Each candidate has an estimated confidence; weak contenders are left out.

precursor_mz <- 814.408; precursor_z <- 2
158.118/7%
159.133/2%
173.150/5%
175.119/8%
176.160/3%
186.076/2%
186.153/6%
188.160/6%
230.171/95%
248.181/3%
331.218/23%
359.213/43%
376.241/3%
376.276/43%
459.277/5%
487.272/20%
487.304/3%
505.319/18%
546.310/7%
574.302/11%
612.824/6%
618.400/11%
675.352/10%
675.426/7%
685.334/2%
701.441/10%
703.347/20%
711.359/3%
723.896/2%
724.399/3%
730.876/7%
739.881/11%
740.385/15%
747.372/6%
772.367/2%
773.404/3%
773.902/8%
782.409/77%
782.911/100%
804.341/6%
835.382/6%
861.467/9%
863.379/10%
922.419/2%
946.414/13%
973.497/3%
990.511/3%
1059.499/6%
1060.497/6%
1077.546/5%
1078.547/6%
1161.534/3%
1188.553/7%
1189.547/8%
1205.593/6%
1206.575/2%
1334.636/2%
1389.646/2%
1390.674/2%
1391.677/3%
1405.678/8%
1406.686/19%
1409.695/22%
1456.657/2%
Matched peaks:
376.276  y1
505.319  y2
618.400  y3
359.213  b1
487.272  b2
574.302  b3
703.347  b4
863.379  b5
487.304  y2-H2O
701.441  y4-CH4SO
861.467  y5-CH4SO
990.511  y6-CH4SO
1077.546  y7-CH4SO
685.334  b4-H2O
946.414  b6-CH4SO
1059.499  b7-CH4SO
331.218  a1
459.277  a2
546.310  a3
675.352  a4
835.382  a5
782.409  precursor-CH4SO++
230.171  whole tag
782.911  precursor-CH4SO++ M+1
1060.497  b7-CH4SO M+1
1078.547  y7-CH4SO M+1
What it could be:
- [+229.1629]-EQSEC[+57.0215]M[+15.9949]LEK[+229.1629]: confident, 99%
Mods: a TMT 6/10/11-plex tag on the N-terminus, carbamidomethylation on C5, oxidation on M6 and a TMT 6/10/11-plex tag on K9
Share of listed intensity explained: 72%
Source protein: Heat shock 70 kDa protein 12B (Hspa12b, Q9CZJ2)
Position in protein: 190-198
Protein's organism: Mus musculus
Neutral mass: 1626.801 Da
Residues whose order the peaks leave open: none

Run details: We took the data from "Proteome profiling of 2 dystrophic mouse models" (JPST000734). Sample from Mus musculus. Conditions of this sample: strain: C57BL/6 background; material: tibialis anterior muscle; health: mixed: healthy and Duchenne muscular dystrophy models; time: 80 weeks of age; multiplexed genotypes: wild type, mdx, mdx52 (3 mice each); fraction: IEF fraction 34. Proteins were cut into peptides with trypsin. Tandem mass spectra were obtained on Q Exactive by means of HCD fragmentation.